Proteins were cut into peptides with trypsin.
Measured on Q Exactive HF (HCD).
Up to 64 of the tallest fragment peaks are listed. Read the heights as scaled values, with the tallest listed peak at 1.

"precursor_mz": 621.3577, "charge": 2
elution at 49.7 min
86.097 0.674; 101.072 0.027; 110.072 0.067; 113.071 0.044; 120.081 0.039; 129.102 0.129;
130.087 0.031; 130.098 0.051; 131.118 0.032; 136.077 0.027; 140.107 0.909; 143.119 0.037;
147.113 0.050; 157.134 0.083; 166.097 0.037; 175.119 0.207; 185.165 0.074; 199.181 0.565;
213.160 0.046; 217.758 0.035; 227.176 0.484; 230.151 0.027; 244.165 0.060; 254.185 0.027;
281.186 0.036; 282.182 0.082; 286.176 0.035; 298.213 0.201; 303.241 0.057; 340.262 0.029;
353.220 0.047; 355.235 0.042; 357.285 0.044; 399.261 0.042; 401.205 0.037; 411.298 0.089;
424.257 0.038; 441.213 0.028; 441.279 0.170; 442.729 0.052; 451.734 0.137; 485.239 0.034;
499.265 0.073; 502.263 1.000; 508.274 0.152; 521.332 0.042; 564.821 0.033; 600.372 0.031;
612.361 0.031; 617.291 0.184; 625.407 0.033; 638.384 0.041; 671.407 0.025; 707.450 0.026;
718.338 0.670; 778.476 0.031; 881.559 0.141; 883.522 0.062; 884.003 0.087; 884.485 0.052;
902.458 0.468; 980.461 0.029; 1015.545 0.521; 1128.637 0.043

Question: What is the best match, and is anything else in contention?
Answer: LLLK[Propionyl]TDPTER, probability 90%

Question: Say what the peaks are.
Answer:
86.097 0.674 [L/I immonium]; 101.072 0.027 [?]; 110.072 0.067 [?]; 113.071 0.044 [?]; 120.081 0.039 [?]; 129.102 0.129 [?];
130.087 0.031 [?]; 130.098 0.051 [?]; 131.118 0.032 [?]; 136.077 0.027 [?]; 140.107 0.909 [?]; 143.119 0.037 [?];
147.113 0.050 [?]; 157.134 0.083 [?]; 166.097 0.037 [?]; 175.119 0.207 [y1]; 185.165 0.074 [?]; 199.181 0.565 [a2];
213.160 0.046 [?]; 217.758 0.035 [?]; 227.176 0.484 [b2]; 230.151 0.027 [?]; 244.165 0.060 [?]; 254.185 0.027 [?];
281.186 0.036 [?]; 282.182 0.082 [?]; 286.176 0.035 [K[Propionyl]T internal]; 298.213 0.201 [LK[Propionyl] internal]; 303.241 0.057 [?]; 340.262 0.029 [b3];
353.220 0.047 [?]; 355.235 0.042 [?]; 357.285 0.044 [?]; 399.261 0.042 [LK[Propionyl]T internal]; 401.205 0.037 [K[Propionyl]TD internal]; 411.298 0.089 [LLK[Propionyl] internal];
424.257 0.038 [?]; 441.213 0.028 [?]; 441.279 0.170 [?]; 442.729 0.052 [y7-18(2+)]; 451.734 0.137 [y7(2+)]; 485.239 0.034 [y4-17];
499.265 0.073 [?]; 502.263 1.000 [y4]; 508.274 0.152 [y8(2+)]; 521.332 0.042 [?]; 564.821 0.033 [y9(2+)]; 600.372 0.031 [?];
612.361 0.031 [precursor-18(2+)]; 617.291 0.184 [y5]; 625.407 0.033 [?]; 638.384 0.041 [?]; 671.407 0.025 [?]; 707.450 0.026 [?];
718.338 0.670 [y6]; 778.476 0.031 [?]; 881.559 0.141 [?]; 883.522 0.062 [?]; 884.003 0.087 [?]; 884.485 0.052 [?];
902.458 0.468 [y7]; 980.461 0.029 [?]; 1015.545 0.521 [y8]; 1128.637 0.043 [y9]